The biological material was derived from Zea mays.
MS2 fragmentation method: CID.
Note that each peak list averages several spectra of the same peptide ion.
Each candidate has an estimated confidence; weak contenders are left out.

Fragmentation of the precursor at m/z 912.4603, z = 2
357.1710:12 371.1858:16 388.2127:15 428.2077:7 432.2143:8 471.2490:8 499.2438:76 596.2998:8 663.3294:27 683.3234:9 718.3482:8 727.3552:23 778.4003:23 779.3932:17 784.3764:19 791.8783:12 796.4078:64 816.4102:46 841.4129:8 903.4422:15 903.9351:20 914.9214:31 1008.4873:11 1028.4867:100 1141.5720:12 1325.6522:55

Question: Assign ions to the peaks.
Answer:
internal VEQ: 357.1710
b_4: 371.1858
internal AVEQ: 428.2077
y_3: 432.2143
a_5: 471.2490
b_5: 499.2438
b_6: 596.2998
y_12++: 663.3294
b_7: 683.3234
y_13-H2O++: 718.3482
y_13++: 727.3552
b_8-H2O: 778.4003
b_8-H2O isotope: 779.3932
y_14++: 791.8783
b_8: 796.4078
y_7: 816.4102
y_15++: 841.4129
precursor-H2O++: 903.4422
precursor-NH3++: 903.9351
b_10: 1008.4873
y_9: 1028.4867
y_10: 1141.5720
y_12: 1325.6522

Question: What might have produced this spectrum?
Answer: {"AAVEQPSLPDPSSLEQR": "confident"}

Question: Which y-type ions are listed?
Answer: y3, y7, y9, y10, y12, y13, y14 and y15.

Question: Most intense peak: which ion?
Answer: m/z 1028.4867 = y_9; the last 9 residues (PDPSSLEQR), charge 1+.